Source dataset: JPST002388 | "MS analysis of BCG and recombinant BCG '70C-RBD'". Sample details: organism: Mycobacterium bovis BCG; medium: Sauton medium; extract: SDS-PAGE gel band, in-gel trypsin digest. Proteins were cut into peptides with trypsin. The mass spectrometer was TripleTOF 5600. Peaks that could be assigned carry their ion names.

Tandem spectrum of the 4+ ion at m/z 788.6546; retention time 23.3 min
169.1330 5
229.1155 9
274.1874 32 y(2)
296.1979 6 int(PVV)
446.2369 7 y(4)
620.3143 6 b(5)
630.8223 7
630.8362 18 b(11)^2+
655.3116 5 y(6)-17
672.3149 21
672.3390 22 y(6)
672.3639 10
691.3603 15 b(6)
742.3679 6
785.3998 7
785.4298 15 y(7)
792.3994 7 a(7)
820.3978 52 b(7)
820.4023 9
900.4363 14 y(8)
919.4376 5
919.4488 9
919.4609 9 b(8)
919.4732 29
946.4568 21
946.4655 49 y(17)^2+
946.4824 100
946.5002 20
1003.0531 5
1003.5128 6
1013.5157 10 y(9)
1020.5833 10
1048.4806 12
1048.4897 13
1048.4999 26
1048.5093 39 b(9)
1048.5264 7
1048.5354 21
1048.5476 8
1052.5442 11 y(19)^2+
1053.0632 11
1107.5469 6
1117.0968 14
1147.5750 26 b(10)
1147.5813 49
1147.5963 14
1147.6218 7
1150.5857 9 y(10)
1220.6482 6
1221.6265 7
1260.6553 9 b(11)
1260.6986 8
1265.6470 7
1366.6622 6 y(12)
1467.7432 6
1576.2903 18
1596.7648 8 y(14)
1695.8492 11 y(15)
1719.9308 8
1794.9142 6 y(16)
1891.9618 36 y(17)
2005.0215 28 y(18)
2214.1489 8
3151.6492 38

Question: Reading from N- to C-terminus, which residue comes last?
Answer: That is arginine (R).

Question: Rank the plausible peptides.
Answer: RQTSFAEVEVLPVVETTDHIDIPEGDVR 0.99